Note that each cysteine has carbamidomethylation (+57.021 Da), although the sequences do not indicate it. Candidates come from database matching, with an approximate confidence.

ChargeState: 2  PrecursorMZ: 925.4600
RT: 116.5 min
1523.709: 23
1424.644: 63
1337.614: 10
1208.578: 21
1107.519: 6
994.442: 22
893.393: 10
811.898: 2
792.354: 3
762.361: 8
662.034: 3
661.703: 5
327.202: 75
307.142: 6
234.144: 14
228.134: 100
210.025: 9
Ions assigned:
234.144 y2
792.354 y6
893.393 y7
994.442 y8
1107.519 y9
1208.578 y10
1337.614 y11
1424.644 y12
1523.709 y13
762.361 y13++
811.898 y14++
228.134 b2
327.202 b3
First choice: INVVSETITTHEYESK [75%] / INVVSETLTTHEYESK [25%]
The I/L forms fit the peaks equally well.
Measured neutral mass: 1848.905 Da

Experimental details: Taxon: Pseudomonas putida KT2440. Conditions of this sample: strain: PaW85 (KT2440 isogenic); material: whole cells; genotype: wild type; medium: M9 glucose + casamino acids; time: mid-log phase. Enzyme: trypsin. The instrument was LTQ Orbitrap XL.